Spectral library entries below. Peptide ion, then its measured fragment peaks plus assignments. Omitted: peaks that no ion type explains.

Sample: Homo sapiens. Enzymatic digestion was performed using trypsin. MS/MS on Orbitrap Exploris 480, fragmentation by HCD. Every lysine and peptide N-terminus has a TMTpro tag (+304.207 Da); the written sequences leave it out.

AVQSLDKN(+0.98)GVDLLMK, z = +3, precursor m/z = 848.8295
* 272.124 4 [internal-N(+0.98)GV]
* 305.215 67 [cleaved tag]
* 348.257 17 [a1]
* 376.252 54 [b1]
* 447.324 7 [a2]
* 451.320 100 [y1]
* 475.320 29 [b2]
* 582.360 35 [y2]
* 603.379 21 [b3]
* 672.398 5 [b4-H2O]
* 675.912 5 [b7++]
* 690.411 17 [b4]
* 695.444 14 [y3]
* 733.430 18 [b8++]
* 803.490 7 [b5]
* 808.529 21 [y4]
* 811.473 4 [b10++]
* 813.988 5 [y9++]
* 868.987 18 [b11++]
* 918.521 30 [b6]
* 923.547 8 [y5]
* 1079.646 36 [y7]
* 1194.678 17 [y8]
Conf.: confident

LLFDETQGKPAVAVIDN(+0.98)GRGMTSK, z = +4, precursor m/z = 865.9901
* 120.081 33 [immonium F]
* 268.166 11 [internal-PAV]
* 305.215 100 [cleaved tag]
* 339.203 10 [internal-PAVA]
* 390.305 19 [a1]
* 418.299 79 [b1]
* 451.320 53 [y1]
* 520.796 84 [y7++]
* 531.383 40 [b2]
* 538.352 25 [y2]
* 578.309 71 [y8++]
* 639.402 15 [y3]
* 678.451 11 [b3]
* 793.480 38 [b4]
* 820.973 23 [b9++]
* 827.464 16 [y5]
* 911.002 13 [y15++]
* 911.500 20 [y15++ isotope]
* 922.520 13 [b5]
* 1023.568 25 [b6]
* 1040.590 50 [y7]
* 1155.613 27 [y8]
* 1383.723 14 [y10]
* 1820.984 20 [y15]
Conf.: confident